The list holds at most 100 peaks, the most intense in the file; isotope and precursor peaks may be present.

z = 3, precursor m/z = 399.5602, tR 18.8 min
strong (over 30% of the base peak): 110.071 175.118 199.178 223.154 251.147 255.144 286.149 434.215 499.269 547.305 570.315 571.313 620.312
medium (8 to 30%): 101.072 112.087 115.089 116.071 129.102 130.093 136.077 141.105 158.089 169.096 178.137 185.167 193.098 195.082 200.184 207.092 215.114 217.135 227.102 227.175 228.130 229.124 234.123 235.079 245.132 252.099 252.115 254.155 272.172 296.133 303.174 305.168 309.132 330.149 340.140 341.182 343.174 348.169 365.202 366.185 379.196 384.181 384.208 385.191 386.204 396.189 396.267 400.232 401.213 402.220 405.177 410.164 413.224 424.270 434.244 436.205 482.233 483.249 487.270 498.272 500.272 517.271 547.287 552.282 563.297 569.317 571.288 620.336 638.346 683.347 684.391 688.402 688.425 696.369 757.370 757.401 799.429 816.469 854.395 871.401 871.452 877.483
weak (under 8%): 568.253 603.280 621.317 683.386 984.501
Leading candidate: VIINHGYQPR (90%)
Monoisotopic mass: 1195.6462 Da
Precursor mass error: +10.5 ppm
Matched intensity: 28%
From protein: Probable threonine protease PRSS50 (Prss50, Q8BLH5)
Residues: 240-249
Precursor neutral mass: 1195.659 Da
Ions assigned: 175.118 y1+, 272.172 y2+, 563.297 y4+, 620.312 y5+, 757.370 y6+, 379.196 y6++, 871.401 y7+, 436.205 y7++, 984.501 y8+, 158.089 y1-NH3+, 255.144 y2-NH3+, 603.280 y5-NH3+, 854.395 y7-NH3+, 185.167 a2+, 309.132 internal NHG, 101.072 imm(Q), 110.071 imm(H), 112.087 imm(R-NH3), 136.077 imm(Y), 621.317 y5+ iso1

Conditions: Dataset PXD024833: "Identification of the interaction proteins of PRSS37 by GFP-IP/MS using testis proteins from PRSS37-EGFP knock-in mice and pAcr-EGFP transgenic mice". organism=Mus musculus. Recorded for this sample: material: testis; genotype: PRSS37-EGFP knock-in heterozygous; extract: anti-GFP immunoprecipitation. Cleaved with trypsin. Spectra were acquired on TripleTOF 5600.